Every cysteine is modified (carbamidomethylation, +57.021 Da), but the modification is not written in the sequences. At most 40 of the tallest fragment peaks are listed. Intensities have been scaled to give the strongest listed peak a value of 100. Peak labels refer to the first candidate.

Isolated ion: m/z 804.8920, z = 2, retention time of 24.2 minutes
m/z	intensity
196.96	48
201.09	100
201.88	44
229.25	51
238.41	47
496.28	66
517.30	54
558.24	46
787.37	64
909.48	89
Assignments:
mz,ion
517.30,y(4)
909.48,y(7) +YQT
201.09,b(2) +AE
Potential peptides:
#1 AEEELQYQTEQIK (0.90)
Modifications: none
Precursor error: +1.0 ppm
Matched intensity: 40%
Order not fixed by the main ion series: A1-E2, E3-Q6, Y7-T9, E10-K13

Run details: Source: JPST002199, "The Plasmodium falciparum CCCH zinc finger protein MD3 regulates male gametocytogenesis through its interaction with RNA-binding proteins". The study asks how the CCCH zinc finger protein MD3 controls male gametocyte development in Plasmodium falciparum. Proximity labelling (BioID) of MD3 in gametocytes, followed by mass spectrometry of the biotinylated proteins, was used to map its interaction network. Proteolysis was carried out with trypsin. MS2 fragmentation method: HCD.